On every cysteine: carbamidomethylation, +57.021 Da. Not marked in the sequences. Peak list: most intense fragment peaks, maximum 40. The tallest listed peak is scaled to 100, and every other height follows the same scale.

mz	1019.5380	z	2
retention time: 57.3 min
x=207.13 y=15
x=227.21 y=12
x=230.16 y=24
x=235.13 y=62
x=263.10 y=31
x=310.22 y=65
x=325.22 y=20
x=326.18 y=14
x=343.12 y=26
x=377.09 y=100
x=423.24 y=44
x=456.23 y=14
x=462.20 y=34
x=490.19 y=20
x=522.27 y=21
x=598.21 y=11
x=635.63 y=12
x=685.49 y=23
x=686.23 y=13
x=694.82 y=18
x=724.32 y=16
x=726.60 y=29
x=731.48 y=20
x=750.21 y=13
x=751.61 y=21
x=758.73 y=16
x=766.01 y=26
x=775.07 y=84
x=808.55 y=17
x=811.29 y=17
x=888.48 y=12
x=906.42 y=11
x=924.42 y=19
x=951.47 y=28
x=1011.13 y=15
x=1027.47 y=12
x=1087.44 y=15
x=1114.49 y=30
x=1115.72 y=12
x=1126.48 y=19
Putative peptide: FDNLPHSIYSLTQVLYK - very strong
Chemical formula: C96H144N22O27 | Intensity explained: 69% | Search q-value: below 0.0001 | Source protein: Response regulator aspartate phosphatase A (rapA, Q00828) | Taxon: Bacillus subtilis | Neutral mass: 2037.061 Da | Order not fixed by the main ion series: F1-D2, S10-T12, Y16-K17
Ions assigned:
m/z 377.09: b3
m/z 775.07: y13²⁺
m/z 310.22: y2
m/z 235.13: a2
m/z 423.24: y3
m/z 462.20: a4
m/z 263.10: b2
m/z 1114.49: y9
m/z 726.60: y12²⁺
m/z 951.47: y8
m/z 766.01: y13-H2O²⁺
m/z 522.27: y4
m/z 490.19: b4
m/z 924.42: b8
m/z 694.82: b12²⁺
m/z 811.29: b7
m/z 808.55: b14²⁺
m/z 724.32: b6
m/z 1087.44: b9
m/z 888.48: y15²⁺
m/z 906.42: b8-H2O

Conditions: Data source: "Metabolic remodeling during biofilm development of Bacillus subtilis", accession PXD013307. Sampled organism(s): Bacillus subtilis subsp. subtilis NCIB 3610 = ATCC 6051 = DSM 10. Recorded for this sample: strain: NCIB 3610; material: pellicle biofilm cells; time: 32 h. Peptides were produced with trypsin as the protease. Tandem mass spectra were obtained by HCD. Expect fragment mass errors of up to 0.5 m/z.